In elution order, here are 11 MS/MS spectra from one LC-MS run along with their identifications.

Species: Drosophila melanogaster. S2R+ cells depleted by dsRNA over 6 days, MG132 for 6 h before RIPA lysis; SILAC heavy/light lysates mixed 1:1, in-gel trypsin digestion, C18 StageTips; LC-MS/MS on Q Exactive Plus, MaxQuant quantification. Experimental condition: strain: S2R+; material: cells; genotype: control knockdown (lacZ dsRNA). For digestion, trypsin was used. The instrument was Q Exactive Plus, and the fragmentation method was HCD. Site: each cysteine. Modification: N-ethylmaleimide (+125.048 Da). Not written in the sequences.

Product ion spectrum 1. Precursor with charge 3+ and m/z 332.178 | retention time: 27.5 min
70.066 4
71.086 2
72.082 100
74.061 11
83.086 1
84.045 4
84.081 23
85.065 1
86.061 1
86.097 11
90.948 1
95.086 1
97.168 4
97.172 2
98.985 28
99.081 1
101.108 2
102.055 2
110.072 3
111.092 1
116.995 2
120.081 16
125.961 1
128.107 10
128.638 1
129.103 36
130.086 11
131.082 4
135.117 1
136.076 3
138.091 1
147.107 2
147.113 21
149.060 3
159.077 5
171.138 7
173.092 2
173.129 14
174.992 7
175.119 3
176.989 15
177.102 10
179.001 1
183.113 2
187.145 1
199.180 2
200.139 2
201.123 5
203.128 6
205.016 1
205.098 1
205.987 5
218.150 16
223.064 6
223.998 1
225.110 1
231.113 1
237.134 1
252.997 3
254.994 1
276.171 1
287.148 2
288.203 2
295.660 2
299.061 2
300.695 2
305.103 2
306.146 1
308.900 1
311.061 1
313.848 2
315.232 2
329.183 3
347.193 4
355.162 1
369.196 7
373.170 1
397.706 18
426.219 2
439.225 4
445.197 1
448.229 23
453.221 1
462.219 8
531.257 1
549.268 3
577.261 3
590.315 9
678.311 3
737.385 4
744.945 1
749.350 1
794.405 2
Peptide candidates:
#1 VTGFKDEAK (near certain)
Modifications: none | Calculated monoisotopic mass: 993.5131 Da | Backbone bonds with an ion: 8 of 8 | Protein match: tRNA (cytosine(34)-C(5))-methyltransferase (Nsun2, Q9W4M9) | Species: Drosophila melanogaster | Neutral mass: 993.512 Da | Order not shown by the fragments: none
Interpreted peaks:
72.082  immonium V
74.061  y1++
84.045  immonium E-H2O
84.081  immonium K-NH3
101.108  immonium K
102.055  immonium E
120.081  immonium F
129.103  y1-H2O
130.086  y1-NH3
131.082  internal-TG-CO
147.113  y1
159.077  internal-TG
173.129  a2
177.102  internal-GF-CO
183.113  b2-H2O
200.139  y2-H2O
201.123  b2
205.098  internal-GF
218.150  y2
276.171  internal-FK
287.148  y5-NH3++
295.660  y5++
306.146  internal-TGF
329.183  y3-H2O
347.193  y3
355.162  internal-KDE-H2O
369.196  y6++
373.170  internal-KDE
397.706  y7++
439.225  y8-H2O++
445.197  y4-NH3
448.229  y8++
462.219  y4
590.315  y5
737.385  y6
794.405  y7

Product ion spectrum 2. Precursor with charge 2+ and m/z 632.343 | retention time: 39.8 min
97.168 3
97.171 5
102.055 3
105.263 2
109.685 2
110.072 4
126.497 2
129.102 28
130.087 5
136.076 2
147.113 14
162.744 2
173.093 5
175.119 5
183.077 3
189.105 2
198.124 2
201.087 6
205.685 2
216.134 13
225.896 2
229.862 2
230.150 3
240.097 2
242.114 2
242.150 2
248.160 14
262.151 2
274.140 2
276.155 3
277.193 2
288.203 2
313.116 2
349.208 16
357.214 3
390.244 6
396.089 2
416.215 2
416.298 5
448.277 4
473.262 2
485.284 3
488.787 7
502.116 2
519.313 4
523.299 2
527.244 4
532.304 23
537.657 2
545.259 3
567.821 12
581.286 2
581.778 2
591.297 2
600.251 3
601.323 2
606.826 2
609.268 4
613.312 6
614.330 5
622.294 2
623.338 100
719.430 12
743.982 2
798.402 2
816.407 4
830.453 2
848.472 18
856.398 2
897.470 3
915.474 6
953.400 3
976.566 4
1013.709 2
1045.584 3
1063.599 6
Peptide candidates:
#1 EASKESLAVTTK (near certain)
Modifications: none | Calculated monoisotopic mass: 1262.6718 Da | Backbone bonds with an ion: 10 of 11 | Protein match: Protein tudor (tud, P25823) | Species: Drosophila melanogaster | Neutral mass: 1262.671 Da | Order not shown by the fragments: S6-L7
Interpreted peaks:
102.055  a1
129.102  y1-H2O
130.087  y1-NH3
147.113  y1
173.093  a2
183.077  b2-H2O
198.124  internal-SK-H2O
201.087  b2
216.134  internal-SK
230.150  y2-H2O
248.160  y2
349.208  y3
416.215  b4
448.277  y4
488.787  y9++
519.313  y5
523.299  y10-H2O++
527.244  b5-H2O
532.304  y10++
545.259  b5
567.821  y11++
623.338  precursor-H2O++
719.430  y7
798.402  b8-H2O
816.407  b8
848.472  y8
897.470  b9-H2O
915.474  b9
976.566  y9
1045.584  y10-H2O
1063.599  y10

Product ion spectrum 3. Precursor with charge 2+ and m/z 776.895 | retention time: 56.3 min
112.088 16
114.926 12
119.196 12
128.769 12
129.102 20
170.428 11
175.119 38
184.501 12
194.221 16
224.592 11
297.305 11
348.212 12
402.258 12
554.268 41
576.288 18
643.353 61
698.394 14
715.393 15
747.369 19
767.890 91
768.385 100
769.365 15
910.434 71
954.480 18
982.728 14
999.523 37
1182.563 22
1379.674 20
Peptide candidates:
#1 RPQGDQLDSANPVR (very likely)
Modifications: none | Calculated monoisotopic mass: 1551.7754 Da | Backbone bonds with an ion: 3 of 13 | Neutral mass: 1551.775 Da | Order not shown by the fragments: R1-D5, Q6-D8, S9-V13
Interpreted peaks:
112.088  immonium R-NH3
175.119  y1
554.268  b5
643.353  y6
767.890  precursor-H2O++
768.385  precursor-NH3++
910.434  b8
999.523  y9

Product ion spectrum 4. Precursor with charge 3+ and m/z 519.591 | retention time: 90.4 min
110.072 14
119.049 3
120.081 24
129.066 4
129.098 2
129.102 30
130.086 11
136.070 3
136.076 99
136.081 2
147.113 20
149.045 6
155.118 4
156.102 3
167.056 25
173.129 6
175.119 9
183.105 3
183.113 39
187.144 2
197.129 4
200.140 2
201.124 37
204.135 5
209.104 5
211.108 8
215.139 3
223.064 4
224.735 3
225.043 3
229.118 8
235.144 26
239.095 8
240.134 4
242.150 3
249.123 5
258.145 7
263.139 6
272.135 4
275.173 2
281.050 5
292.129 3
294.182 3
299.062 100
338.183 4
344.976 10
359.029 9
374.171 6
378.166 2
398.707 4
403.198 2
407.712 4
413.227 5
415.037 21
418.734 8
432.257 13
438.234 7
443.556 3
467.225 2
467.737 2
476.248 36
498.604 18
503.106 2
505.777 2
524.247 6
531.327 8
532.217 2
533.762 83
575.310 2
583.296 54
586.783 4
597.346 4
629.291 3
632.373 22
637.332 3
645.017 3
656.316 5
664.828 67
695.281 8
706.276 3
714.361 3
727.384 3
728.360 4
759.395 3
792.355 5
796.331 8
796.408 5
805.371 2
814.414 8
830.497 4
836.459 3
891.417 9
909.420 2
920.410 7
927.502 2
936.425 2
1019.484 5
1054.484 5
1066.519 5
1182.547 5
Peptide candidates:
#1 EVYVDDRLEYQK (near certain)
Modifications: none | Calculated monoisotopic mass: 1555.7518 Da | Backbone bonds with an ion: 9 of 11 | Neutral mass: 1555.751 Da | Order not shown by the fragments: R7-E9
Interpreted peaks:
129.102  y1-H2O
130.086  y1-NH3
136.076  immonium Y
147.113  y1
201.124  a2
211.108  b2-H2O
229.118  b2
235.144  internal-VY-CO
258.145  y2-NH3
263.139  internal-VY
272.135  internal-DR
275.173  y2
292.129  internal-YQ
374.171  b3-H2O
378.166  internal-YVD
418.734  y6++
438.234  y3
443.556  y10+++
467.737  y7-NH3++
476.248  y7++
533.762  y8++
583.296  y9++
656.316  y10-NH3++
664.828  y10++
714.361  y11++
836.459  y6
1066.519  y8

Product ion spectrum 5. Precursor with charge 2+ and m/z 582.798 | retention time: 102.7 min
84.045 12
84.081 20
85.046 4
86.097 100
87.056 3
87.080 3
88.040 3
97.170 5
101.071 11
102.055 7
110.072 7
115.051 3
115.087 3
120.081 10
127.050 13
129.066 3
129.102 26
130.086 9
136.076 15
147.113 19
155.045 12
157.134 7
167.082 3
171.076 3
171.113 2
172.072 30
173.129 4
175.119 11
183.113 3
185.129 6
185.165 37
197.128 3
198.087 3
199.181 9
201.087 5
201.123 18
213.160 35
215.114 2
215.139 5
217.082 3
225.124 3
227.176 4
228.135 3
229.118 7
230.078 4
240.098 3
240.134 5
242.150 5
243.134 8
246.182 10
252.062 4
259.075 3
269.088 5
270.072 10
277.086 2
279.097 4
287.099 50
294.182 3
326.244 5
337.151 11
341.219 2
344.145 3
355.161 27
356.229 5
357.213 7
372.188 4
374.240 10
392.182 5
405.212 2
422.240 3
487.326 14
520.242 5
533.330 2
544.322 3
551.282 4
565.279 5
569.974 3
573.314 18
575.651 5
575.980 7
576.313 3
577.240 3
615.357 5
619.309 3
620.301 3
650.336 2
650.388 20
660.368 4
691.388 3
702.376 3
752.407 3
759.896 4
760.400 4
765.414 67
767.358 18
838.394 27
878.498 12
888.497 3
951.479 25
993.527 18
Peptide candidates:
#1 GNDIDYIQVK (near certain)
Modifications: none | Calculated monoisotopic mass: 1163.5823 Da | Backbone bonds with an ion: 8 of 9 | Neutral mass: 1163.581 Da | Order not shown by the fragments: G1-N2
Interpreted peaks:
84.045  immonium Q-NH3
84.081  immonium K-NH3
86.097  immonium L/I
87.056  immonium N
88.040  immonium D
101.071  immonium Q
129.102  y1-H2O
130.086  y1-NH3
136.076  immonium Y
147.113  y1
155.045  b2-NH3
172.072  b2
201.123  internal-DI-CO
228.135  internal-QV
229.118  internal-DI
230.078  internal-ND
242.150  internal-IQ
246.182  y2
269.088  b3-H2O
270.072  b3-NH3
279.097  internal-DY
287.099  b3
341.219  internal-IQV
344.145  internal-DID
356.229  y3-H2O
357.213  y3-NH3
374.240  y3
392.182  internal-IDY
405.212  internal-YIQ
487.326  y4
520.242  internal-DYIQ
650.388  y5
765.414  y6
878.498  y7
993.527  y8
Probable second peptide in the scan: VLIASEEQFK, charge 2, m/z 582.32; its peaks: b2 213.160, y2 294.182, b3 326.244, y3 422.240, y4 551.282, y6 767.358, y7 838.394, y8 951.479

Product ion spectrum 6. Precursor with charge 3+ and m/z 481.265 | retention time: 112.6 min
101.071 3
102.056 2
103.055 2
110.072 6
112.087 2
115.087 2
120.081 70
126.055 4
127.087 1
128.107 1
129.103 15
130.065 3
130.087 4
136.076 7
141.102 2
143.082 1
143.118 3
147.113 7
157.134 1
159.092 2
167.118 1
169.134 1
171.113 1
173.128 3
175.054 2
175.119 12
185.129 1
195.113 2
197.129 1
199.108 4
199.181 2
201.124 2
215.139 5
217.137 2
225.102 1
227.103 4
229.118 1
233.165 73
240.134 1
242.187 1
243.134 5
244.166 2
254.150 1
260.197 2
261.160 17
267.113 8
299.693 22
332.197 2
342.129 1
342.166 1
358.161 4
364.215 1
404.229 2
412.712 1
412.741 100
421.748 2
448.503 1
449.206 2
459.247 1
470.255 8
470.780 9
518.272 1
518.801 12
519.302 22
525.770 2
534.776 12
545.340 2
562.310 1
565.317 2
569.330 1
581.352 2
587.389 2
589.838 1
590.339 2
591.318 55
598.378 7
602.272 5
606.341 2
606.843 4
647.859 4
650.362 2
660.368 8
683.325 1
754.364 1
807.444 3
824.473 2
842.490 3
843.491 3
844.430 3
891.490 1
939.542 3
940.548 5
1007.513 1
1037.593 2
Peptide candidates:
#1 FILEDPEPAVRR (near certain)
Modifications: none | Calculated monoisotopic mass: 1440.7725 Da | Backbone bonds with an ion: 8 of 11 | Protein match: Ubiquitin carboxyl-terminal hydrolase puf (puf, Q9VC56) | Species: Drosophila melanogaster | Neutral mass: 1440.773 Da | Order not shown by the fragments: P8-R11
Interpreted peaks:
102.056  immonium E
112.087  immonium R-NH3
120.081  immonium F
143.118  internal-AV-CO
171.113  internal-AV
175.119  y1
199.108  internal-PE-CO
215.139  internal-LE-CO
227.103  internal-PE
233.165  a2
243.134  internal-LE
261.160  b2
299.693  y5++
342.129  internal-EDP
358.161  internal-LED
364.215  y6++
404.229  y7-NH3++
412.741  y7++
470.255  y8++
525.770  y9-H2O++
534.776  y9++
581.352  y5-NH3
591.318  y10++
598.378  y5
647.859  y11++
650.362  internal-PEPAVR
807.444  y7-NH3
824.473  y7

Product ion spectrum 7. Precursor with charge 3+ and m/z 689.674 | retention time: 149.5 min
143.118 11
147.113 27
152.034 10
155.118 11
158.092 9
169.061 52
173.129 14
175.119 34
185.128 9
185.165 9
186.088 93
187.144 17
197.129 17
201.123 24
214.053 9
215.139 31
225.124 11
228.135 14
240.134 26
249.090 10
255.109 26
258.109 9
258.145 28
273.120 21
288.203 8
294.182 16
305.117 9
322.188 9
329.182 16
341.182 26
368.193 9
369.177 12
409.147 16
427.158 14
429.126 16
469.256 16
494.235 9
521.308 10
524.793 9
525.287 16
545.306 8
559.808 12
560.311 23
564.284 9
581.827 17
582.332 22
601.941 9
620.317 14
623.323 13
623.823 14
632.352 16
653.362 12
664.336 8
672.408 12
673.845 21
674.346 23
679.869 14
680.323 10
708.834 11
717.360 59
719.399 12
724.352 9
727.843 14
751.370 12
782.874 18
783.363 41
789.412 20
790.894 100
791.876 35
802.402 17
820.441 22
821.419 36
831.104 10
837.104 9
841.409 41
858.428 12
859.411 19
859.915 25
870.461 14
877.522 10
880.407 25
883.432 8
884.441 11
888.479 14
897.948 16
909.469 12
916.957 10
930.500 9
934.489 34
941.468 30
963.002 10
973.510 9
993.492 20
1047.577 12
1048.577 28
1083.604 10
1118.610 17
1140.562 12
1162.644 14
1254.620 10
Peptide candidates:
#1 ANSLVQEANFLAEEM(+15.99)EKK (near certain)
Modifications: oxidation on M15 | Calculated monoisotopic mass: 2065.9990 Da | Backbone bonds with an ion: 10 of 17 | Neutral mass: 2066.000 Da | Order not shown by the fragments: A1-N2, E7-N9, A12-E13, E14-K17
Interpreted peaks:
147.113  y1
158.092  a2
169.061  b2-NH3
186.088  b2
255.109  b3-H2O
273.120  b3
368.193  b4-H2O
369.177  b4-NH3
680.323  y5
727.843  y12++
782.874  y13-H2O++
783.363  y13-NH3++
791.876  y13++
841.409  y14++
880.407  y7
897.948  y15++
909.469  y16-CH4SO++
941.468  y16++
993.492  y8
1140.562  y9
Probable second peptide in the scan: ASVALNTHLFFR, charge 2, m/z 688.38; its peaks: y1 175.119, b3 258.145, y2 322.188, b4 329.182, y3 469.256, y5 719.399, y7 934.489, y8 1047.577, y9 1118.610

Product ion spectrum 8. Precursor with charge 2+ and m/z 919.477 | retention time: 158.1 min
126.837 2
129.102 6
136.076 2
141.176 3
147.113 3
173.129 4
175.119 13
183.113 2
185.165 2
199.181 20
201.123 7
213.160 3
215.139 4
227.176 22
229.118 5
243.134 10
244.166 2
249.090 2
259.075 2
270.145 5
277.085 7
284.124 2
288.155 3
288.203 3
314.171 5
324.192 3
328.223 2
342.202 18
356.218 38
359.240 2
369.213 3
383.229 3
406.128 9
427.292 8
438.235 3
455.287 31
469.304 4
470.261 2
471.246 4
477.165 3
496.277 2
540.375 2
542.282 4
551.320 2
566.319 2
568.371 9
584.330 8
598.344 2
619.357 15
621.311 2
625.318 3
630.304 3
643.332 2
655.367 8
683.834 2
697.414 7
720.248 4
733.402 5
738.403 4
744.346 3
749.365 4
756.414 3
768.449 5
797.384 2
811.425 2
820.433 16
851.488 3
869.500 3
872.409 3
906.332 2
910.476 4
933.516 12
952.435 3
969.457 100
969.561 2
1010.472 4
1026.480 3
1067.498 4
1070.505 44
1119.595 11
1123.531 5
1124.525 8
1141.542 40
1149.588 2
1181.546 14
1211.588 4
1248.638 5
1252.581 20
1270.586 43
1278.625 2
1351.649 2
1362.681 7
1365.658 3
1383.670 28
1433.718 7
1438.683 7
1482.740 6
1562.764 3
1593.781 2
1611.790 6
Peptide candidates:
#1 IIEVLEATPQNCQVR (near certain)
Modifications: only the fixed ones | Calculated monoisotopic mass: 1836.9404 Da | Backbone bonds with an ion: 11 of 14 | Neutral mass: 1836.939 Da | Order not shown by the fragments: C12-V14
Interpreted peaks:
175.119  y1
185.165  internal-VL-CO
199.181  a2
213.160  internal-VL
215.139  internal-IE-CO
227.176  b2
229.118  internal-EV
243.134  internal-IE
270.145  internal-ATP
314.171  internal-LEA
324.192  internal-IEV-H2O
328.223  a3
342.202  internal-IEV
356.218  b3
427.292  a4
455.287  b4
471.246  internal-EVLE
540.375  a5
568.371  b5
630.304  y4
697.414  b6
744.346  y5
768.449  b7
797.384  y13-H2O++
851.488  b8-H2O
869.500  b8
872.409  y6
910.476  precursor-H2O++
952.435  y7-NH3
969.457  y7
1070.505  y8
1123.531  y9-H2O
1124.525  y9-NH3
1141.542  y9
1252.581  y10-H2O
1270.586  y10
1365.658  y11-H2O
1383.670  y11
1482.740  y12
1593.781  y13-H2O
1611.790  y13
Probable second peptide in the scan: SISISVAGGGGGFGAAGGFGGR, charge 2, m/z 919.96; its peaks: b2 201.123, b3 288.155, y7 621.311, y9 749.365, y13 1067.498, y15 1181.546, y17 1351.649, y18 1438.683

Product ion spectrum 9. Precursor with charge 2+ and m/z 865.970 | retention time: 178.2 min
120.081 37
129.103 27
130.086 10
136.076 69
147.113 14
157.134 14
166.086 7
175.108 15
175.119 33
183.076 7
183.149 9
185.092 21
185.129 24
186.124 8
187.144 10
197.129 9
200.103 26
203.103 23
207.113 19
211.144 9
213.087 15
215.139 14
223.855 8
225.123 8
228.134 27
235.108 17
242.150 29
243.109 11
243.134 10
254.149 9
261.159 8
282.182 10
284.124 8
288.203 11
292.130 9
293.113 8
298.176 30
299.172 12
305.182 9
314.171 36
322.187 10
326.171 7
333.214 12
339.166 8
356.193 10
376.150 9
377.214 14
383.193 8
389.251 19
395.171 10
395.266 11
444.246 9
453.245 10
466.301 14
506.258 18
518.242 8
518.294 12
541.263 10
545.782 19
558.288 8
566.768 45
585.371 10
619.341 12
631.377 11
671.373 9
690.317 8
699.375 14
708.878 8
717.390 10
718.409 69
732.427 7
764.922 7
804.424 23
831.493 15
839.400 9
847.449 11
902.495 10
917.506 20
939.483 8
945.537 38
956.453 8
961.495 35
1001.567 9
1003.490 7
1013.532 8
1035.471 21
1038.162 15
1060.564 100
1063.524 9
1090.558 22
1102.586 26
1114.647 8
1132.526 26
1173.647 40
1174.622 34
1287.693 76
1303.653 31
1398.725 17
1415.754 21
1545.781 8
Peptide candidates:
#1 TTLQNLDNISLETLR (near certain)
Modifications: none | Calculated monoisotopic mass: 1729.9210 Da | Backbone bonds with an ion: 13 of 14 | Protein match: Dystrophin, isoforms A/C/F/G/H (Dys, Q9VDW6) | Species: Drosophila melanogaster | Neutral mass: 1729.925 Da | Order not shown by the fragments: none
Interpreted peaks:
175.108  a2
175.119  y1
185.092  b2-H2O
203.103  b2
288.203  y2
298.176  b3-H2O
356.193  internal-LQN
389.251  y3
444.246  b4
518.294  y4
541.263  b5-NH3
558.288  b5
631.377  y5
671.373  b6
699.375  y12-H2O++
718.409  y6
764.922  y13++
831.493  y7
945.537  y8
1013.532  b9
1060.564  y9
1173.647  y10
1287.693  y11
1398.725  y12-NH3
1415.754  y12
Probable second peptide in the scan: LAELENVNDLLETTR, charge 2, m/z 865.45; its peaks: b2 185.129, b3 314.171, y3 377.214, y4 506.258, y5 619.341, y6 732.427, y7 847.449, y8 961.495, y11 1303.653, y13 1545.781

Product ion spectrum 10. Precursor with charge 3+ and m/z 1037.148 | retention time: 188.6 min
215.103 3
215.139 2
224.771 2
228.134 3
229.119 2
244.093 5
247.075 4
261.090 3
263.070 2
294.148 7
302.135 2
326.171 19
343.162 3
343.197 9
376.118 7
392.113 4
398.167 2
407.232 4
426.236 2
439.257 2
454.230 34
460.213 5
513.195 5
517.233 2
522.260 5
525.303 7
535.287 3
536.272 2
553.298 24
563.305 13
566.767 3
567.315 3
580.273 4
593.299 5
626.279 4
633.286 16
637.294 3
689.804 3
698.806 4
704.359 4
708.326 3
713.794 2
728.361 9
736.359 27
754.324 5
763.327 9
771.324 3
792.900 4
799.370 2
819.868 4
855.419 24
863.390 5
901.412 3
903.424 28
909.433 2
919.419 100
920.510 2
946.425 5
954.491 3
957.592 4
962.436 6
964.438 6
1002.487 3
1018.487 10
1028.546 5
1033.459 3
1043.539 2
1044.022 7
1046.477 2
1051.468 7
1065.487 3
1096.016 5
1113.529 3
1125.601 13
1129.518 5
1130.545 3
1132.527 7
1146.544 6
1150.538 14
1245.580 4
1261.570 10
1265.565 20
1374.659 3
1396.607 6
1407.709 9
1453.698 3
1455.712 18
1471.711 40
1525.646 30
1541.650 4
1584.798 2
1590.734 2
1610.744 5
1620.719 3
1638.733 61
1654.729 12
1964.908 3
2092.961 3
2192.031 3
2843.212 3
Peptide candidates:
#1 DVLDHGPETSVDMELPLDQVPNDADIM(+15.99)K (near certain)
Modifications: oxidation on M27 | Calculated monoisotopic mass: 3108.4267 Da | Backbone bonds with an ion: 21 of 27 | Protein match: 205 kDa microtubule-associated protein (Map205, P23226) | Species: Drosophila melanogaster | Neutral mass: 3108.422 Da | Order not shown by the fragments: D1-V2, L3-H5, P7-E8, P21-N22, M27-K28
Interpreted peaks:
215.103  b2
228.134  internal-QV
229.119  internal-LD
244.093  internal-DQ
247.075  internal-DM
261.090  internal-ME
294.148  y2
302.135  internal-SVD
326.171  internal-PLD
343.162  internal-DQV
376.118  internal-DME
398.167  internal-PNDA
407.232  y3
439.257  internal-LPLD
454.230  internal-PLDQ
460.213  y8++
513.195  internal-PNDAD
517.233  b10-H2O++
522.260  y4
553.298  internal-PLDQV
566.767  b11-H2O++
580.273  b5
593.299  y5
626.279  internal-PNDADI
633.286  b12++
637.294  b6
689.804  b13-H2O++
698.806  b13++
704.359  y13-CH4SO++
708.326  y6
736.359  y13++
754.324  b14-H2O++
763.327  b14++
792.900  y14++
819.868  b15++
855.419  y8-CH4SO
863.390  b8
901.412  y8-H2O
919.419  y8
946.425  b9-H2O
954.491  y9-CH4SO
964.438  b9
1018.487  y9
1033.459  b10-H2O
1046.477  b19++
1051.468  b10
1096.016  b20++
1129.518  y10-NH3
1132.527  b11-H2O
1146.544  y10
1150.538  b11
1261.570  y11
1265.565  b12
1374.659  y12
1396.607  b13
1407.709  y13-CH4SO
1453.698  y13-H2O
1471.711  y13
1525.646  b14
1584.798  y14
1610.744  a15
1620.719  b15-H2O
1638.733  b15

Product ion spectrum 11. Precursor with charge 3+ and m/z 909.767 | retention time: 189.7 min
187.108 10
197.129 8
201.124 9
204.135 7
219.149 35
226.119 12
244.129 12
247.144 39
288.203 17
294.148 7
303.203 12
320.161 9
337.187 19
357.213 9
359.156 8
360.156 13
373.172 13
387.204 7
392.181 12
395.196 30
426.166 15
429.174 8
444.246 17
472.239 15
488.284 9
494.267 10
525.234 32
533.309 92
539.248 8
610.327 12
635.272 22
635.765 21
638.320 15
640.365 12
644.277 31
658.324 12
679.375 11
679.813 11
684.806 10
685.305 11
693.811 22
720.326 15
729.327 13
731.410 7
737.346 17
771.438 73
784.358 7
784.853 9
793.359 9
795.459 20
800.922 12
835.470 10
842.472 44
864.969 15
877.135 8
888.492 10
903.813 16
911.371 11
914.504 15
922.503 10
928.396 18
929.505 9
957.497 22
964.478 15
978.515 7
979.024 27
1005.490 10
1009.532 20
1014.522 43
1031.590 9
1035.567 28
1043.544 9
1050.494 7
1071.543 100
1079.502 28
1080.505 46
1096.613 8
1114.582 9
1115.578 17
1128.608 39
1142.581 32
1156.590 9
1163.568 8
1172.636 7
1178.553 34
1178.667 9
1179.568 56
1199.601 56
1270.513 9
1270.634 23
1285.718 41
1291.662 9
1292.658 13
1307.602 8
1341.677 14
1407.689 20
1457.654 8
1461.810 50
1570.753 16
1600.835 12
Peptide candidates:
#1 QSEWM(+15.99)HLPFDVAAGAGGDAPSVAELR (near certain)
Modifications: oxidation on M5 | Calculated monoisotopic mass: 2726.2759 Da | Backbone bonds with an ion: 13 of 25 | Neutral mass: 2726.279 Da | Order not shown by the fragments: Q1-L7, P8-D10, P20-V22, A23-E24, L25-R26
Interpreted peaks:
288.203  y2
360.156  internal-PFD
488.284  y4
635.272  b10-H2O++
635.765  b10-NH3++
644.277  b10++
684.806  b11-H2O++
685.305  b11-H2O++ iso1
693.811  b11++
720.326  b12-H2O++
729.327  b12++
771.438  y7
784.358  b14-H2O++
784.853  b14-NH3++
793.359  b14++
842.472  y8
911.371  b7-NH3
928.396  b7
957.497  y9
1014.522  y10
1071.543  y11
1142.581  y12
1199.601  y13
1270.513  b10-NH3
1270.634  y14
1341.677  y15
1457.654  b12
Probable second peptide in the scan: VFYDIVDNLNEVTM(+15.99)K, charge 2, m/z 908.44; its peaks: b2 247.144, y2 294.148, y3 395.196, y4 494.267, b4 525.234, b5 638.320, y6 737.346, y8 964.478, y9 1079.502, y11 1291.662